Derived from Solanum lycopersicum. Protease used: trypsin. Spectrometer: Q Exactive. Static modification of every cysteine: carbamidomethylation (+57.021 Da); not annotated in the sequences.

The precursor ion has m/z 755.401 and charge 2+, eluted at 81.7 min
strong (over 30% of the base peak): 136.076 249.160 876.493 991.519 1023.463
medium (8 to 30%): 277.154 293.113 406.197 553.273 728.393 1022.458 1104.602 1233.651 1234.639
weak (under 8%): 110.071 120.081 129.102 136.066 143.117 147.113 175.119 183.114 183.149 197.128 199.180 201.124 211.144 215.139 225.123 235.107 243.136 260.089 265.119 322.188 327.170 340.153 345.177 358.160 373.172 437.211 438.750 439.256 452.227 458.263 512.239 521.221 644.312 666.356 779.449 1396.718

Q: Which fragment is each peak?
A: 136.076 (immonium Y), 175.119 (y1+), 183.149 (int PL-CO), 197.128 (int LT-H2O), 211.144 (int PL), 215.139 (int LT), 249.160 (a2+), 265.119 (int YE-CO), 277.154 (b2+), 293.113 (int YE), 340.153 (int EID-H2O), 358.160 (int EID), 406.197 (b3+), 438.750 (y7++), 439.256 (int IDPL), 452.227 (y3+), 521.221 (int YEID), 553.273 (y4+), 666.356 (y5+), 876.493 (y7+), 991.519 (y8+), 1104.602 (y9+), 1233.651 (y10+), 1396.718 (y11+)

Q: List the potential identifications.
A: IYEIDPLLTNYR (prob. 99%)

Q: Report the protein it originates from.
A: 1,4-alpha-glucan branching enzyme (A0A3Q7HZ37), residues 177 to 188.

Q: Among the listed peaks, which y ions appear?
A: y1, y3, y4, y5, y7, y8, y9, y10 and y11.